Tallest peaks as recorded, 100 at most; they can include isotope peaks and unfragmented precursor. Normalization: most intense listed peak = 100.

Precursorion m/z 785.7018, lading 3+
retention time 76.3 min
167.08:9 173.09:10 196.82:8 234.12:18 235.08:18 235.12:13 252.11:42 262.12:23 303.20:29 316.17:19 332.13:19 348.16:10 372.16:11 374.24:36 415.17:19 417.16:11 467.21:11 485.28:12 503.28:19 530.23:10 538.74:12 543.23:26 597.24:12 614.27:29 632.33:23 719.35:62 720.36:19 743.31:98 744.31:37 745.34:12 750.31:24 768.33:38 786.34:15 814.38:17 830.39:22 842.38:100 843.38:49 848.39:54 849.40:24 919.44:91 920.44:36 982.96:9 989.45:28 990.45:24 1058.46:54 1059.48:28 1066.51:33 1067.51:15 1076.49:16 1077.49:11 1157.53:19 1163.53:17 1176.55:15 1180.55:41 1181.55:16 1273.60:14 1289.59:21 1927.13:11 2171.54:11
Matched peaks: [(842.38, "b_7"), (743.31, "b_6"), (919.44, "y_8"), (719.35, "y_6"), (1058.46, "b_9-H2O"), (848.39, "y_7"), (843.38, "b_7 iso1"), (252.11, "b_2"), (1180.55, "y_10"), (744.31, "b_6 iso1"), (920.44, "y_8 iso1"), (374.24, "y_3"), (1066.51, "y_9"), (303.20, "y_2"), (614.27, "b_5"), (989.45, "b_8"), (543.23, "b_4"), (990.45, "b_8 iso1"), (632.33, "y_5"), (262.12, "internal NF"), (830.39, "y_7-H2O"), (1289.59, "b_11"), (415.17, "b_3"), (503.28, "y_4"), (720.36, "y_6 iso1"), (1157.53, "b_10-H2O"), (234.12, "internal NF-CO"), (235.08, "b_2-NH3"), (814.38, "a_7"), (1163.53, "y_10-NH3"), (1181.55, "y_10 iso1"), (1076.49, "b_9"), (1067.51, "y_9 iso1"), (485.28, "y_4-H2O"), (597.24, "b_5-NH3"), (538.74, "b_9^2"), (745.34, "b_13-H2O^2"), (1077.49, "b_9 iso1"), (417.16, "internal AESE"), (372.16, "b_6^2"), (530.23, "b_9-NH3^2"), (348.16, "internal FAE")]
Peptide call: NHYQAEVFSVNFAESEEAK(fo)K, 90%
Mods: formylation on K19 | Formula: C104H151N27O36 | Monoisotopic mass: 2354.0815 Da | Precursor error: +0.9 ppm | Intensity explained: 82% | Bonds covered: 17 of 19 | Measured neutral mass: 2354.084 Da | Residues whose order the peaks leave open: N1-H2, K19-K20

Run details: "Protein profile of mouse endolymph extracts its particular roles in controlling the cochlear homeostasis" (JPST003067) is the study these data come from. The sample analysed here came from Mus musculus. Sample details: strain: C57BL/6J. Protease: trypsin. The mass spectrometer was Q Exactive.